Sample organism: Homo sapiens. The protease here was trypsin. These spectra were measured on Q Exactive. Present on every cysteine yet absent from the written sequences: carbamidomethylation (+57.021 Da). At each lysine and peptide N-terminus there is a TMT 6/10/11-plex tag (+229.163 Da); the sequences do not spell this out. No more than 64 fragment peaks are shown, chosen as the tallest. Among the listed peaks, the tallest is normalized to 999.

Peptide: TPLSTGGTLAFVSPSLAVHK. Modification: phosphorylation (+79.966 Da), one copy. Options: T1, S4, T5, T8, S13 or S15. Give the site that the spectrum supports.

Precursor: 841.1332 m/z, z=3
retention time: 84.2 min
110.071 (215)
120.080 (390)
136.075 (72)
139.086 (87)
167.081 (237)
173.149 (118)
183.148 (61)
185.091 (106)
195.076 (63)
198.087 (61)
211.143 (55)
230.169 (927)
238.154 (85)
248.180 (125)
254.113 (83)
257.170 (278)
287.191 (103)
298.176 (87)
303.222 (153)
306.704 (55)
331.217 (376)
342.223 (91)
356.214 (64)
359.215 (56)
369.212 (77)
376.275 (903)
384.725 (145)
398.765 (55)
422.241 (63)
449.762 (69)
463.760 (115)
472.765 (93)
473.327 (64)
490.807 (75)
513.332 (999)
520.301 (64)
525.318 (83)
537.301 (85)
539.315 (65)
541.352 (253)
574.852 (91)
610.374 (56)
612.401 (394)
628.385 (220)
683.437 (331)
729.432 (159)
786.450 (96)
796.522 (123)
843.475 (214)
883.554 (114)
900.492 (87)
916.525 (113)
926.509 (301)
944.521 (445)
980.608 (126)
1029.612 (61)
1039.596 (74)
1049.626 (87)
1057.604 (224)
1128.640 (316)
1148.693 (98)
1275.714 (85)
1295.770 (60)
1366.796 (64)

Fits S13, not S15: y7^2+ at 490.807, y6 at 883.554 and y7 at 980.608. The modification must be on S13, not on T8, to fit b8 at 944.521, b9 at 1057.604 and b10 at 1128.640. b8 at 944.521, b9 at 1057.604 and b10 at 1128.640 can be matched with the modification on S13, but not with it on T5. Result: site S13, TPLSTGGTLAFVS[+79.9663]PSLAVHK.

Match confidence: 0.99
Labelled peaks: y2 (513.332), whole tag (230.169), y1 (376.275), b8 (944.521), y3 (612.401), Imm-F (120.080), b1 (331.217), y4 (683.437), b10 (1128.640), b8-H2O (926.509), y2^2+ (257.170), b3 (541.352), int. PS-H2O (167.081), b9 (1057.604), b4 (628.385), Imm-H (110.071), b7 (843.475), b5 (729.432), a1 (303.222), y7 (980.608), y5 (796.522), y6 (883.554), a8 (916.525), int. PS (185.091), y9-H3PO4 (1148.693), b6 (786.450), y9-H3PO4^2+ (574.852), y4^2+ (342.223), y8-H3PO4 (1049.626), int. PLS (298.176), b11 (1275.714), y8-H3PO4^2+ (525.318), int. PSLA (369.212), y7^2+ (490.807), b9-H2O (1039.596), y11-H3PO4 (1366.796), int. PL-CO (183.148), a9 (1029.612), y10-H3PO4 (1295.770), b4-H2O (610.374), y3^2+ (306.704), y5^2+ (398.765), int. PL (211.143)